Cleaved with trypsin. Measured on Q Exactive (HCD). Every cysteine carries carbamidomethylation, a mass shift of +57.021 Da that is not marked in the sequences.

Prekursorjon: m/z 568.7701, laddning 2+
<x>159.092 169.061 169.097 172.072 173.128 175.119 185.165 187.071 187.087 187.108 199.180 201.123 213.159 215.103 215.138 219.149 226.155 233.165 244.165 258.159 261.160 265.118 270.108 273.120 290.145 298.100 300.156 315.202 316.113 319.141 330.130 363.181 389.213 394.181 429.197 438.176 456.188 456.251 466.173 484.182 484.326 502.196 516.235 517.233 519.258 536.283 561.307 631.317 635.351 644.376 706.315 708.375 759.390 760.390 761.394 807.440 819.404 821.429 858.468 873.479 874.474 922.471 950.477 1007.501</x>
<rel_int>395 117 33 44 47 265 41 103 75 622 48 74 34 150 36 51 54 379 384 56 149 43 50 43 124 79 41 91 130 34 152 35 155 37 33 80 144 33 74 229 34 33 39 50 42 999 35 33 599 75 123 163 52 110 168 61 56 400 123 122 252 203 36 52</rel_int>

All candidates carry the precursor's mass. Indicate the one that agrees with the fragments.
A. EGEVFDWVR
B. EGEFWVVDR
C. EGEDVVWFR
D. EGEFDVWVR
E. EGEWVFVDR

Answer: E (EGEWVFVDR).

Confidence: almost certain, 99%
Annotated peaks:
  159.09 W immonium
  169.06 b2-H2O
  175.12 y1
  187.07 b2
  187.11 int VD-CO
  215.10 int VD
  273.12 y2-NH3
  290.15 y2
  298.10 b3-H2O
  316.11 b3
  389.21 y3
  484.18 b4-H2O
  502.20 b4
  519.26 y4-NH3
  536.28 y4
  635.35 y5
  821.43 y6
  950.48 y7
  1007.50 y8